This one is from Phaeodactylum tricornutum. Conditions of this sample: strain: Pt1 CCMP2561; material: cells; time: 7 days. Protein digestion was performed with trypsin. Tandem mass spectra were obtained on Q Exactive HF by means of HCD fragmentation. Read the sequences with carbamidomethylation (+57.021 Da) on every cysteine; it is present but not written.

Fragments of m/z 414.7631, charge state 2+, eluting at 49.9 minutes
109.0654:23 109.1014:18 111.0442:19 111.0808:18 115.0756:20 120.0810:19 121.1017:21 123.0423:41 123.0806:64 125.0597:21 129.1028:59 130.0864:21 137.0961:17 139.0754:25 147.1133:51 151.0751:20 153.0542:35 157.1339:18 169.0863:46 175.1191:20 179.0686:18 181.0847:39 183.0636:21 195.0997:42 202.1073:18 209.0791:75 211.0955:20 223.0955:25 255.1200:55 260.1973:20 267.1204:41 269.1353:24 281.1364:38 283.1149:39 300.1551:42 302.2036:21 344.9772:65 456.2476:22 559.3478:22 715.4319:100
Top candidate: IGVGELIK 99%
Mods: none
Monoisotopic mass: 827.5117 Da
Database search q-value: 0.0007
Organism: Phaeodactylum tricornutum
Residues whose order the peaks leave open: G2-V3, G4-E5
Fragment ions: y1-H2O (129.1028), y1-NH3 (130.0864), y1 (147.1133), y2 (260.1973), b5 (456.2476), y5 (559.3478), y7 (715.4319)